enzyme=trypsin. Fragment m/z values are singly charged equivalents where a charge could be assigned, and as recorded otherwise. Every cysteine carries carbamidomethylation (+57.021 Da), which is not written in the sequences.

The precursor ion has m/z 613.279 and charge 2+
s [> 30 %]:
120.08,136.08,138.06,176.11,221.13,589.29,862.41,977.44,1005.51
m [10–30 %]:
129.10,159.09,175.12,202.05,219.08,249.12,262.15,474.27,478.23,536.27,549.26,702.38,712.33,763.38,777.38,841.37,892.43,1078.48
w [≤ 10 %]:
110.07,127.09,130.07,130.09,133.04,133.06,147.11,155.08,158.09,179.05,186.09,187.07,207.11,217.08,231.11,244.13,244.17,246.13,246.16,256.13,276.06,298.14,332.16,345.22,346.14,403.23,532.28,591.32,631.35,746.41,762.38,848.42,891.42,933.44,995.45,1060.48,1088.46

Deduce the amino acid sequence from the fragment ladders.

A neutral mass of 1224.543 Da follows from the precursor at m/z 613.279 with charge 2+.

For the y series, read from the C-terminus and start from water plus a proton (19.018):
y1 175.12: +156.10 = R
y2 246.16: +71.04 = A
y3 345.22: +99.06 = V
y4 474.27: +129.05 = E
y5 589.29: +115.02 = D
y6 702.38: +113.09 = L/I
y7 862.41: +160.03 = C(+57.02)
y8 977.44: +115.03 = D
y9 1078.48: +101.04 = T
From the last y ion up to MH+: 147.07 = F

The assignment is FTDCLDEVAR, and calculation gives its mass as 1224.544 Da. The masses do not tell L from I, so that choice is not read from the ladders.

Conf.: high
Labelled peaks: {"175.12": "y1", "246.16": "y2", "345.22": "y3", "474.27": "y4", "589.29": "y5", "702.38": "y6", "862.41": "y7", "977.44": "y8", "1078.48": "y9", "249.12": "b2", "158.09": "y1-NH3", "1060.48": "y9-H2O", "231.11": "b2-H2O", "346.14": "b3-H2O", "221.13": "a2", "217.08": "int(TD)", "276.06": "int(DC)", "120.08": "imm(F)", "133.04": "imm(C(cam))"}